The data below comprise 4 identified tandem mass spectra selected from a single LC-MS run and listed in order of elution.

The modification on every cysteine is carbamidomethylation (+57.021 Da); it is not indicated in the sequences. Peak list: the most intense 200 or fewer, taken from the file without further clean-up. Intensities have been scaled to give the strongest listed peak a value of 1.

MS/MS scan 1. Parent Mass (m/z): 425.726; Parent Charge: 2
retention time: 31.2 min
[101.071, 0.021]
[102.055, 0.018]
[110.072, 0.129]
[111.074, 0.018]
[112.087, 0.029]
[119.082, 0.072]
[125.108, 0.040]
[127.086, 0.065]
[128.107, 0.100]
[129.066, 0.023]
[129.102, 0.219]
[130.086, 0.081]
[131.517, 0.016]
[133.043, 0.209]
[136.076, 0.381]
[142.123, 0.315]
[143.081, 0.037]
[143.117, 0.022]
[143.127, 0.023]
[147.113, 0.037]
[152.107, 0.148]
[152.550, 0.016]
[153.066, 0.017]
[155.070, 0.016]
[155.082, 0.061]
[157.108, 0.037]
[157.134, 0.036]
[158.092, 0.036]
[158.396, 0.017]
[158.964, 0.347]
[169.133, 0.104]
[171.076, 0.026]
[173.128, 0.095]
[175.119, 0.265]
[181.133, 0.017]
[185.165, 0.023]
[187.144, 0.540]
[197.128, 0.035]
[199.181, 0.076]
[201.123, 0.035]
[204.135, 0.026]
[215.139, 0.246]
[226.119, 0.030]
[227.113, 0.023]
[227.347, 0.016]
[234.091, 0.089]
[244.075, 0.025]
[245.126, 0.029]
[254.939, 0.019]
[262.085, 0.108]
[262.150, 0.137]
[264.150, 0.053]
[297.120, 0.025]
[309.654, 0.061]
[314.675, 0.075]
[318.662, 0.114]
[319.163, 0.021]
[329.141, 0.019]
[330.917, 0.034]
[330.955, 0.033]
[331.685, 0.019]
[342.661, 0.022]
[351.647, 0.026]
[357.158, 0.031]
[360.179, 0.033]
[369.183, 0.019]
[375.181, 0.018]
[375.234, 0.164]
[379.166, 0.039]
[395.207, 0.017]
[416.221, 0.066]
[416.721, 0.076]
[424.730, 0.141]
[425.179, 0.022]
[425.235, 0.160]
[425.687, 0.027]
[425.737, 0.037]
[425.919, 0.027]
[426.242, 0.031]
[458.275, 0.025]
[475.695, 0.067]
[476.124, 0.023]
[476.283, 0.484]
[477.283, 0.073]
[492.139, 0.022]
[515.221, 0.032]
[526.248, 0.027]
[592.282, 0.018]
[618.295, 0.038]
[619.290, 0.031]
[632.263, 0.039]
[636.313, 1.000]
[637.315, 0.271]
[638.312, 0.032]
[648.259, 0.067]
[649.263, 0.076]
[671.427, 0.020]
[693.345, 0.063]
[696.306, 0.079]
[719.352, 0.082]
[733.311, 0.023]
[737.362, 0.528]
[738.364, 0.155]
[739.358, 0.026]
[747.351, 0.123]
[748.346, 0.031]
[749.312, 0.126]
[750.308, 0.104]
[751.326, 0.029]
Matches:
1) LTCTLSR - near certain
Fragment matches:
112.087  imm. R-NH3
133.043  imm. C(cam)
157.108  y1-H2O
158.092  y1-NH3
173.128  int LS-CO
175.119  y1
187.144  a2
197.128  b2-H2O
201.123  int LS
215.139  b2
234.091  int TC-CO
244.075  int TC-H2O
245.126  y2-NH3
262.085  int TC
262.150  y2
309.654  y5-H2O++
318.662  y5++
319.163  y5++ 13C
357.158  b3-H2O
360.179  y6-H2O++
369.183  y6++
375.234  y3
416.721  parent-H2O++
458.275  y4-H2O
476.283  y4
477.283  y4 13C
619.290  y5-NH3
636.313  y5
637.315  y5 13C
719.352  y6-H2O
737.362  y6
738.364  y6 13C

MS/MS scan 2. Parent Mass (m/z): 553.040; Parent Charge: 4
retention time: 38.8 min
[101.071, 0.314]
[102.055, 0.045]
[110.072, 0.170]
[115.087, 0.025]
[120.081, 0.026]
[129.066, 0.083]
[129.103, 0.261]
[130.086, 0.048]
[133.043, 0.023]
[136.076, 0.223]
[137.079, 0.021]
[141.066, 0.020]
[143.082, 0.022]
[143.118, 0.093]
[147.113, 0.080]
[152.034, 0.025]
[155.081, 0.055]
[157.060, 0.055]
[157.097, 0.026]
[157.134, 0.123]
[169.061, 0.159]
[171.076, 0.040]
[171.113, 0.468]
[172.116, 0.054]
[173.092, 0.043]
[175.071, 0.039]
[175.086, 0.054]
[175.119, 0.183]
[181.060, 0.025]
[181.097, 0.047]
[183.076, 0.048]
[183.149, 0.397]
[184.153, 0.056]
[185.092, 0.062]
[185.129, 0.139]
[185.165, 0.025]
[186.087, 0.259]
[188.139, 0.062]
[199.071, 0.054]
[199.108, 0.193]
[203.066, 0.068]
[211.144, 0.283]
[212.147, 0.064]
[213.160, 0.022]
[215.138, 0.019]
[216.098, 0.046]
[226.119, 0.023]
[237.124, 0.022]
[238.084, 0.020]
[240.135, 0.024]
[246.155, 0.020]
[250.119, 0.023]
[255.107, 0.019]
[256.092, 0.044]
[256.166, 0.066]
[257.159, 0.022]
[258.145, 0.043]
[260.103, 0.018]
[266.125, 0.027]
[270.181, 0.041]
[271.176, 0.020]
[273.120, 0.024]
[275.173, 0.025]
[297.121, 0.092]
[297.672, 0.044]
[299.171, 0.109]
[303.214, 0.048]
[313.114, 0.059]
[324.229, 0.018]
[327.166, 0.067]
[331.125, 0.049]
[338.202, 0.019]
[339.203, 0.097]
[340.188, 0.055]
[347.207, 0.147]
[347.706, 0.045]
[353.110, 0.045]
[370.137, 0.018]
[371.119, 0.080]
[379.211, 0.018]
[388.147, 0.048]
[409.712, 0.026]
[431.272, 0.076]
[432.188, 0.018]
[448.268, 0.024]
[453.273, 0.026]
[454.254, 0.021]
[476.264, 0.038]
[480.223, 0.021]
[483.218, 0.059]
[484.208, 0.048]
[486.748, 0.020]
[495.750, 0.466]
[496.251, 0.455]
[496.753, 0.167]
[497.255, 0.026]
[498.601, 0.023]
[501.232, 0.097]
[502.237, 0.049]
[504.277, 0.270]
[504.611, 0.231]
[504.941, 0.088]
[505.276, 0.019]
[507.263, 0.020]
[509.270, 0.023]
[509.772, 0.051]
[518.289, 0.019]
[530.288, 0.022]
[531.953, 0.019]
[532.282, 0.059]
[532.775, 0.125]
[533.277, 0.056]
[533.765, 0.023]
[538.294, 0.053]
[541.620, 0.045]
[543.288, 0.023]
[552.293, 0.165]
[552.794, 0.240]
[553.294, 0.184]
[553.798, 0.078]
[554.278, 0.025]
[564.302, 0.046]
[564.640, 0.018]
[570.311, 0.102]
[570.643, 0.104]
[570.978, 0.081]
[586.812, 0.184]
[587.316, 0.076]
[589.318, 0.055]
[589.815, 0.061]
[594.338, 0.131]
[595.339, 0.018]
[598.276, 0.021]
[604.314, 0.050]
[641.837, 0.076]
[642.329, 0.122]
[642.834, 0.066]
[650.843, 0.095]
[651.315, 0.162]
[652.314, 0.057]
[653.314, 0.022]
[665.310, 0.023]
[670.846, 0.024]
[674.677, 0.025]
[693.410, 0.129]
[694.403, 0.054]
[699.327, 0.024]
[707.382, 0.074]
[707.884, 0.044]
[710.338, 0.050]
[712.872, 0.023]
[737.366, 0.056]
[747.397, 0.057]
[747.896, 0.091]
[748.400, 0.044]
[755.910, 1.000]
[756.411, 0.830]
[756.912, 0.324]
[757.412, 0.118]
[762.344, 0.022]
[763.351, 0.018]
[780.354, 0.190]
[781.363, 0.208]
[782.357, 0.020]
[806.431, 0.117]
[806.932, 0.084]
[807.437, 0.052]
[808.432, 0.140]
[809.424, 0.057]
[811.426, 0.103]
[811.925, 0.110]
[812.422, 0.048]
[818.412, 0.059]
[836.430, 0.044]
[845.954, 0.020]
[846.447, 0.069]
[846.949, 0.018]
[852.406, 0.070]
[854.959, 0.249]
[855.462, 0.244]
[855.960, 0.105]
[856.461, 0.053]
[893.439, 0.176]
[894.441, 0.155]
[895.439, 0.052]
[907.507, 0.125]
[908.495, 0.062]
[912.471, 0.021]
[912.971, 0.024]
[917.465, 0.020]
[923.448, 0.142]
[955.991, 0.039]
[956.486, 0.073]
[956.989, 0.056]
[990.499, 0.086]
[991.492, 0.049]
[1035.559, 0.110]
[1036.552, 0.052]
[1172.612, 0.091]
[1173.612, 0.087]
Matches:
1) LGQSDPTPLQHQVDVYQKR - near certain
Fragment matches:
101.071  imm. Q
110.072  imm. H
136.076  imm. Y
137.079  imm. Y 13C
143.118  a2
171.113  b2
172.116  b2 13C
175.071  int SD-CO
175.119  y1
181.097  int PT-H2O
183.149  int PL-CO
184.153  int PL-CO 13C
186.087  int GQ
199.108  int PT
203.066  int SD
211.144  int PL
212.147  int PL 13C
216.098  int QS
255.107  int GQS-H2O
257.159  int QK
266.125  int QH
271.176  a3
273.120  int GQS
297.672  y4++
299.171  b3
303.214  y2
313.114  int QSD-H2O
331.125  int QSD
339.203  int PLQ
347.207  y5++
347.706  y5++ 13C
379.211  int LQH
388.147  int GQSD
431.272  y3
454.254  y7++
476.264  int PLQH
480.223  int HQVD
483.218  b5-H2O
484.208  b5-NH3
501.232  b5
502.237  b5 13C
504.277  y12+++
504.611  y12+++ 13C
504.941  y12+++ 13C2
505.276  y12+++ 13C3
509.772  y8-NH3++
518.289  y8++
570.311  y14+++
570.643  y14+++ 13C
570.978  y14+++ 13C2
586.812  y9++
587.316  y9++ 13C
594.338  y4
595.339  y4 13C
598.276  b6
641.837  y10-H2O++
642.329  y10-NH3++
642.834  y10-NH3++ 13C
650.843  y10++
693.410  y5
699.327  b7
707.382  y11++
707.884  y11++ 13C
747.397  y12-NH3++
747.896  y12-NH3++ 13C
748.400  y12-NH3++ 13C2
755.910  y12++
756.411  y12++ 13C
756.912  y12++ 13C2
757.412  y12++ 13C3
806.431  y13++
806.932  y13++ 13C
807.437  y13++ 13C2
808.432  y6
845.954  y14-H2O++
846.447  y14-NH3++
846.949  y14-NH3++ 13C
854.959  y14++
855.462  y14++ 13C
855.960  y14++ 13C2
856.461  y14++ 13C3
907.507  y7
912.471  y15++
912.971  y15++ 13C
955.991  y16++
956.486  y16++ 13C
956.989  y16++ 13C2
1035.559  y8
1172.612  y9
1173.612  y9 13C

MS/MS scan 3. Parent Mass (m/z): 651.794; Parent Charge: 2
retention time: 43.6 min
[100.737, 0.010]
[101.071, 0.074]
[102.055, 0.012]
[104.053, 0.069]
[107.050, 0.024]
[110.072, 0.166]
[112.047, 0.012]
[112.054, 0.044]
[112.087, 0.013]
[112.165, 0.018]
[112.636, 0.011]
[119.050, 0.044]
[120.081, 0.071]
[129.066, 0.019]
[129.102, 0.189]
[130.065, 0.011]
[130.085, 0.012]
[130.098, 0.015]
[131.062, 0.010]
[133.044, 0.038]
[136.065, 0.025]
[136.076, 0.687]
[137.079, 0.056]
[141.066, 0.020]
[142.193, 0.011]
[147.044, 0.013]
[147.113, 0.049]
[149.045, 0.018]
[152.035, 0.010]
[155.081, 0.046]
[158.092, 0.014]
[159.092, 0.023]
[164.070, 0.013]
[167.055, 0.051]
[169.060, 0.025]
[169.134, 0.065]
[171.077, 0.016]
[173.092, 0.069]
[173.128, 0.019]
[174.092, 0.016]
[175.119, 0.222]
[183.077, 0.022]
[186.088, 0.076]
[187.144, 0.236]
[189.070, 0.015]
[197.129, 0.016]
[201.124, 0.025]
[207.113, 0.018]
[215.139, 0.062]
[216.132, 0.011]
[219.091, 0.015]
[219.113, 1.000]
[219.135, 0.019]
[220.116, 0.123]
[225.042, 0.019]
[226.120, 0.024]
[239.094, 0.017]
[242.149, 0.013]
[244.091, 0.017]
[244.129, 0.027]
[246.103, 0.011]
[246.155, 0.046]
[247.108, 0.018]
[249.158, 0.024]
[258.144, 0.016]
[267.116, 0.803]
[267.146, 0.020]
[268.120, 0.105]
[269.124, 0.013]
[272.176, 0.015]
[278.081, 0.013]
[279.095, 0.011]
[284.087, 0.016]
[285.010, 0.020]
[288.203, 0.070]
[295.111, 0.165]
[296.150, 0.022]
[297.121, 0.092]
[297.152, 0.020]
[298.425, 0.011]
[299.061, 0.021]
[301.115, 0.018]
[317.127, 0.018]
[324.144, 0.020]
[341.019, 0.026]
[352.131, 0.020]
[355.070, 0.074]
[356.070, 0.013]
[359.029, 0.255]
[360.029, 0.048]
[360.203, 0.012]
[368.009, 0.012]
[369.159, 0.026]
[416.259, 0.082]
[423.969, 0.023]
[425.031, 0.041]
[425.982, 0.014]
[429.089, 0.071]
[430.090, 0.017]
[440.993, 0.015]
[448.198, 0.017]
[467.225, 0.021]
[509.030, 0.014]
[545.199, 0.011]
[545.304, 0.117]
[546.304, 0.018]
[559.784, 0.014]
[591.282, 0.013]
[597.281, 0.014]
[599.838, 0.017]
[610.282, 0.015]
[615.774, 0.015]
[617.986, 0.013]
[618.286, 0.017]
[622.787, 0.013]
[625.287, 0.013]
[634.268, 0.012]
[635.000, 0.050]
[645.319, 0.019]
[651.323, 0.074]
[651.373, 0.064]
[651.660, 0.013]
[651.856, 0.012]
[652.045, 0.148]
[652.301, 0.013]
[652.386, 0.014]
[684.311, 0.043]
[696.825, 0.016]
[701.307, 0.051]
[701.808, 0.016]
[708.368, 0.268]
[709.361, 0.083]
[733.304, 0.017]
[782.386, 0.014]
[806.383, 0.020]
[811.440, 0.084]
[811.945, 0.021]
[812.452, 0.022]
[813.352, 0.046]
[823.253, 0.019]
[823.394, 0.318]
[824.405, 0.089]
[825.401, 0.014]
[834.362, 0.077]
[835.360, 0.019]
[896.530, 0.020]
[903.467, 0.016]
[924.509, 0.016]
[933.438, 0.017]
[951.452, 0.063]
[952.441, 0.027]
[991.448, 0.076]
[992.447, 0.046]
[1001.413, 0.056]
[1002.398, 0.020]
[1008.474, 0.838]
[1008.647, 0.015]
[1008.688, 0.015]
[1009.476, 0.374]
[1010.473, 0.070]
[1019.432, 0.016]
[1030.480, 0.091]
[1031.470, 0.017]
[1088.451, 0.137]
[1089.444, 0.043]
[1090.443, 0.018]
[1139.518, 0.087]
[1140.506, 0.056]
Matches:
1) YMGQDYEQLR - near certain
Fragment matches:
101.071  imm. Q
102.055  imm. E
104.053  imm. M
112.087  imm. R-NH3
136.076  imm. Y
137.079  imm. Y 13C
158.092  y1-NH3
175.119  y1
186.088  int GQ
189.070  int MG
242.149  int QL
244.091  int QD
267.116  a2
268.120  a2 13C
269.124  a2 13C2
279.095  int DY
288.203  y2
295.111  b2
301.115  int GQD
317.127  int MGQ
352.131  b3
416.259  y3
467.225  y7-H2O++
545.304  y4
546.304  y4 13C
708.368  y5
823.394  y6
933.438  y7-H2O
951.452  y7
991.448  y8-NH3
992.447  y8-NH3 13C
1008.474  y8
1009.476  y8 13C
1010.473  y8 13C2
1139.518  y9

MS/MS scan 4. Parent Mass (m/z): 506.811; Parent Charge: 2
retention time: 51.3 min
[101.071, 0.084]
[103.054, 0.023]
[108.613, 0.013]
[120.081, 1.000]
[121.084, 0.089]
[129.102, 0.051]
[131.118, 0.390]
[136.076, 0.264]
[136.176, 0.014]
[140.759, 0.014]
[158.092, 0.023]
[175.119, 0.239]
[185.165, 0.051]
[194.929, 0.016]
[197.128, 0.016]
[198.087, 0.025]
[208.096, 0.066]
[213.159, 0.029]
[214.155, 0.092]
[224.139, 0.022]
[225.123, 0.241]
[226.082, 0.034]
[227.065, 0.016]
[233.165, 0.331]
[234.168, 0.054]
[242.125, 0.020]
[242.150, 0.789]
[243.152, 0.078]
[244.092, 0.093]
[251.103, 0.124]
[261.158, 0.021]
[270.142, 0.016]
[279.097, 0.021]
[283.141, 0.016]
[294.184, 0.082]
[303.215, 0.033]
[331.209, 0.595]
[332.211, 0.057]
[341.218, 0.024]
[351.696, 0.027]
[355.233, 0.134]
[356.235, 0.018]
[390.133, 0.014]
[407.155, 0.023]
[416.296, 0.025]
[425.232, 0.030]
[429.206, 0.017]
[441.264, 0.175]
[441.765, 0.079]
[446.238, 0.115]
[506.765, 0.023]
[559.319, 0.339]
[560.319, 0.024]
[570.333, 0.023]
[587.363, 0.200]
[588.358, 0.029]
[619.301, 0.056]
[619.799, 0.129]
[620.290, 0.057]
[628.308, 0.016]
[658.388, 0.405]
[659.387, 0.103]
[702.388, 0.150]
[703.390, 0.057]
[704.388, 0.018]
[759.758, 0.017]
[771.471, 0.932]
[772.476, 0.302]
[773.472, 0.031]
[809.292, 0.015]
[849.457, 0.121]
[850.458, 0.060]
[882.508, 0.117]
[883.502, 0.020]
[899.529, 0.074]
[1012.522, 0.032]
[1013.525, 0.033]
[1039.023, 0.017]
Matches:
1) IQLVIDGVR - near certain
Fragment matches:
101.071  imm. Q
158.092  y1-NH3
175.119  y1
185.165  int LV-CO
213.159  int LV
214.155  a2
224.139  b2-H2O
225.123  b2-NH3
242.150  b2
243.152  b2 13C
331.209  y3
332.211  y3 13C
341.218  int QLV
355.233  b3
356.235  b3 13C
429.206  y4-NH3
441.264  y8-H2O++
441.765  y8-H2O++ 13C
446.238  y4
559.319  y5
560.319  y5 13C
658.388  y6
659.387  y6 13C
771.471  y7
772.476  y7 13C
773.472  y7 13C2
882.508  y8-NH3
899.529  y8
Apparently also in the isolation window: FLQDYFDGNLKR [z=3] - b2 261.158, y2 303.215, y3 416.296, y5 587.363, y6 702.388, y7 849.457, y8 1012.522

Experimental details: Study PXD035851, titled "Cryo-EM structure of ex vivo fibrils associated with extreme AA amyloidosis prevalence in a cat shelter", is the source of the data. The biological source of the sample is Felis catus. AA amyloid fibrils were extracted post-mortem from the kidney of a domestic short hair cat that died of renal failure in a shelter with high AA amyloidosis prevalence. The fibril extract was analysed by cryo-EM for structure and by LC-MS/MS to identify the fibril protein (serum amyloid A). There is a single proteomics run and no comparison groups. Experimental condition: strain: domestic short hair; material: kidney; health: AA amyloidosis with renal failure; setting: animal shelter. The digestion used trypsin. The spectra come from Q Exactive, and fragmentation was by HCD.